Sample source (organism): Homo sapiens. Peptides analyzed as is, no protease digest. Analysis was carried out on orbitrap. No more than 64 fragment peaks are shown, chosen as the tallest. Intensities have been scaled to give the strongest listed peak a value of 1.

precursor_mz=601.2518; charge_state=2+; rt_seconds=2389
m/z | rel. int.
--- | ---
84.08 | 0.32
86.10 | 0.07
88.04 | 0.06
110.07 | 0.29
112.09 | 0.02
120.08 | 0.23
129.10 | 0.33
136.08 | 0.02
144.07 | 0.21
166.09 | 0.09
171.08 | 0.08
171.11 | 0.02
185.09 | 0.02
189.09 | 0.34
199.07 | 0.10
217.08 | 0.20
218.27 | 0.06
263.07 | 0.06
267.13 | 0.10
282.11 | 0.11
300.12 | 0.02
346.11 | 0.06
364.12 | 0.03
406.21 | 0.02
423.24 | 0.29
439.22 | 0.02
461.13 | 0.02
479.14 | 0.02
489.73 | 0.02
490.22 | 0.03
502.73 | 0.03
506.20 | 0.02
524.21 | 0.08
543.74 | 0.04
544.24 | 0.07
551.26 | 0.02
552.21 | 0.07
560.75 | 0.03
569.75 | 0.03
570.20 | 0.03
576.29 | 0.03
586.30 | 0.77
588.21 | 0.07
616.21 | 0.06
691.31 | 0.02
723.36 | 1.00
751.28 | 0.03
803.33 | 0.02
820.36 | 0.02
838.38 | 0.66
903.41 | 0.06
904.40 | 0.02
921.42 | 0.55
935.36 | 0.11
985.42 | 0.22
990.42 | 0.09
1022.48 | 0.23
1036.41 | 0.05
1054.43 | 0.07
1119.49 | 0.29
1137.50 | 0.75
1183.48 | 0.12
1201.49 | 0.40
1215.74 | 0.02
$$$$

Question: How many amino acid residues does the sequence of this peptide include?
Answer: 9 amino acid residues.

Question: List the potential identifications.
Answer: DTM(ox)DHYRTF
Estimated probability: 0.99

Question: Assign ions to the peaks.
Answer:
- 723.36: y5
- 586.30: y4
- 838.38: y6
- 921.42: y7-CH4SO
- 1201.49: parent
- 189.09: a2
- 423.24: y3
- 110.07: imm(H)
- 120.08: imm(F)
- 1022.48: y8-CH4SO
- 985.42: y7
- 217.08: b2
- 935.36: b7
- 199.07: b2-H2O
- 267.13: y2
- 166.09: y1
- 588.21: a5
- 346.11: b3-H2O
- 616.21: b5
- 263.07: int(M(ox)D)
- 88.04: a1
- 1036.41: b8
- 543.74: y8 2+
- 364.12: b3
- 461.13: b4-H2O
- 136.08: imm(Y)
- 300.12: b3-CH4SO
- 112.09: imm(R-NH3)
- 820.36: y6-H2O
- 406.21: y3-NH3
- 479.14: b4